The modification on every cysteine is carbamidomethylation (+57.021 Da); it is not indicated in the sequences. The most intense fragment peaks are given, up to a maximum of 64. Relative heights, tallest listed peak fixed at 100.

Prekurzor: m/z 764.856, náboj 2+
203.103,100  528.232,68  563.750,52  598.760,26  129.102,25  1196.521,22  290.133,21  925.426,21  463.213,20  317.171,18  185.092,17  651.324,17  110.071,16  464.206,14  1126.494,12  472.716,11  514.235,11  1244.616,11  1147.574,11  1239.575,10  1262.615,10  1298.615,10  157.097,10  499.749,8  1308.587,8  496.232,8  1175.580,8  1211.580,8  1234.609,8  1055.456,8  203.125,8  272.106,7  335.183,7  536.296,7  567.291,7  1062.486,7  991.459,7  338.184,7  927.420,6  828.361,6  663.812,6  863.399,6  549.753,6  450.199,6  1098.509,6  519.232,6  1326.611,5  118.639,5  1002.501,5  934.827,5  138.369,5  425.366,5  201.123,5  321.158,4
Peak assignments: 203.10 -> y2 +PS; 290.13 -> y3 +S; 536.30 -> b4; 651.32 -> b5 +D; 464.21 -> b7++ +M[+15.9949]E; 1055.46 -> b8 +Q; 528.23 -> b8++; 1126.49 -> b9 +A; 563.75 -> b9++; 1239.58 -> b10 +L; 1326.61 -> b11 +S; 663.81 -> b11++; 185.09 -> y2-H2O; 863.40 -> b7-CH4SO; 991.46 -> b8-CH4SO; 519.23 -> b8-H2O++; 1175.58 -> b10-CH4SO; 1262.62 -> b11-CH4SO; 1308.59 -> b11-H2O; 1211.58 -> a10; 1298.62 -> a11; 201.12 -> internal-LS; 110.07 -> immonium H
Interpretation: HRLEDM[+15.9949]EQALSPS
Conf.: 0.99
Lower-ranked matches: none
Bond coverage: 7 of 12
From protein: Plasma protease C1 inhibitor (SERPING1, P05155)
Location: 365-377
Organism: Homo sapiens
Neutral mass: 1527.697 Da
Specificity: one end was not made by the enzyme

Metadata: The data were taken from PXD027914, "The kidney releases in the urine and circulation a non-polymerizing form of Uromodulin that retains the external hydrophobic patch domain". The sample was prepared from Homo sapiens. Recorded for this sample: material: urine; method: Orbitrap Exploris 480, FAIMS 3 compensation voltages, 180 min gradient. Proteolysis: trypsin. These are HCD spectra.